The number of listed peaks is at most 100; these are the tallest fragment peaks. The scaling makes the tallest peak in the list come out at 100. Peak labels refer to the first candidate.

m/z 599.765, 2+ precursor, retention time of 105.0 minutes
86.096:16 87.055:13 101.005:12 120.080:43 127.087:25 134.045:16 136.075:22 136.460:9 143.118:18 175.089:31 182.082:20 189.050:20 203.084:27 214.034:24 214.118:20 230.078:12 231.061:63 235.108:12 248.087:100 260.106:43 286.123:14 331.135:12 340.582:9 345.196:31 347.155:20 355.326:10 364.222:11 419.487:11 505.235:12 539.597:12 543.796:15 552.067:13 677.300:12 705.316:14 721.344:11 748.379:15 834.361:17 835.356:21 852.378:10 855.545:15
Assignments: 134.045 y1 +D | 248.087 y2 +N | 347.155 y3 +V | 203.084 b2 +AM | 260.106 b3 +G | 852.378 b8 | 230.078 y2-18 | 231.061 y2-17 | 834.361 b8-18 | 835.356 b8-17 | 175.089 a2 | 214.118 internal VN | 235.108 internal SF | 86.096 immonium L/I | 87.055 immonium N | 120.080 immonium F
Ranked matches:
1. AMGIMNSFVND (0.99)
PTMs: none
Formula: C50H79N13O17S2
Intensity explained: 56%
Cleavages seen: 5 of 10
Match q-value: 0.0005
Precursor neutral mass: 1197.515 Da

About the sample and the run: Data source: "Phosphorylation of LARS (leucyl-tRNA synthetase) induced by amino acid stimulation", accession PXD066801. Species of origin: Homo sapiens. Sample conditions: strain: HEK293T; material: cells; genotype: overexpression of FLAG-tagged LARS; extract: anti-FLAG affinity purification, in-gel digest of LARS band. Enzymatic digestion was performed using trypsin. MS/MS acquired on Orbitrap Eclipse.